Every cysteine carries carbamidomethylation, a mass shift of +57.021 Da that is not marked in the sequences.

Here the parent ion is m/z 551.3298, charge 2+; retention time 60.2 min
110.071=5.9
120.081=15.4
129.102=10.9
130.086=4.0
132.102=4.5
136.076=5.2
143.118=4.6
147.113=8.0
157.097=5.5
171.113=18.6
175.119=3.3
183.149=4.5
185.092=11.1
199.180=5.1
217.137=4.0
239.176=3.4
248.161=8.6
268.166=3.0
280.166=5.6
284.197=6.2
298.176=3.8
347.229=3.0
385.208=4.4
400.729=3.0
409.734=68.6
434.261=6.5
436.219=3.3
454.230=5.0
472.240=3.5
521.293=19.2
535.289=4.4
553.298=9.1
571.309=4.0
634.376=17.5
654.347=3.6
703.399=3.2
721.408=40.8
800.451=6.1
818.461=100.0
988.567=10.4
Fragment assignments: 147.113: y1+; 248.161: y2+; 347.229: y3+; 434.261: y4+; 521.293: y5+; 634.376: y6+; 721.408: y7+; 818.461: y8+; 409.734: y8++; 988.567: y10+; 171.113: b2+; 284.197: b3+; 129.102: y1-H2O+; 130.086: y1-NH3+; 703.399: y7-H2O+; 800.451: y8-H2O+; 400.729: y8-H2O++; 143.118: a2+; 157.097: int(PS-CO); 185.092: int(PS); 268.166: int(GLP); 280.166: int(LPS-H2O); 298.176: int(LPS); 385.208: int(PSIS); 472.240: int(PSISS); 571.309: int(PSISSV)
Top candidate: LGLPSISSVTK
Confidence in the match: 0.99
PTMs: none
Chemical formula: C49H88N12O16
Error: +0.8 ppm
Matched intensity: 83%
Bond coverage: 10 of 10
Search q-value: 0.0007
Measured neutral mass: 1100.645 Da

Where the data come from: Digestion of the proteins employed trypsin. Fragmentation by HCD; spectra measured on Orbitrap Exploris 480.